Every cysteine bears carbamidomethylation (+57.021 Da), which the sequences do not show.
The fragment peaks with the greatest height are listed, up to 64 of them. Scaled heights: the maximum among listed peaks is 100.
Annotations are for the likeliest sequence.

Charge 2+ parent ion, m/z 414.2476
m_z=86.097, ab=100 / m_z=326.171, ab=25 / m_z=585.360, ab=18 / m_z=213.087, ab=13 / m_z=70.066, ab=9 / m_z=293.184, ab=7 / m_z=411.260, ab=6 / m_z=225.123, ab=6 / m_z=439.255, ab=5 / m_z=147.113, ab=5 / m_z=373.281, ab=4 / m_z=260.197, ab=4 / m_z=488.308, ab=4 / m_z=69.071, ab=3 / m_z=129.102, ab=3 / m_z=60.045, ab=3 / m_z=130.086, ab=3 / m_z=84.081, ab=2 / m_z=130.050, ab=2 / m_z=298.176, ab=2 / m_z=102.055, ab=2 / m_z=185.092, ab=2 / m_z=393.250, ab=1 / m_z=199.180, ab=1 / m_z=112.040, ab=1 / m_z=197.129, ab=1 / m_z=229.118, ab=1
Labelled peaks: {"147.113": "y1", "260.197": "y2", "373.281": "y3", "488.308": "y4", "585.360": "y5", "293.184": "y5++", "130.050": "b1", "129.102": "y1-H2O", "130.086": "y1-NH3", "225.123": "b2-H2O", "102.055": "a1", "185.092": "internal PD-CO", "213.087": "internal PD", "229.118": "internal DL", "326.171": "internal IPD", "439.255": "internal IPDL", "60.045": "immonium S", "70.066": "immonium P", "84.081": "immonium K-NH3", "86.097": "immonium L/I"}
Candidate sequences:
#1 (ac)-SIPDLIK 0.65
#2 (ac)-SLPDILK 0.30
These differ only by I and L, which have the same mass.
Precursor neutral mass: 826.481 Da

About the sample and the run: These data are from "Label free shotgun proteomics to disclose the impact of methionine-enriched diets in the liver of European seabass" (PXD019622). organism=Dicentrarchus labrax. Recorded for this sample: material: liver; time: 85 days of feeding. Cleavage enzyme: trypsin. The experiment used Q Exactive as its mass spectrometer.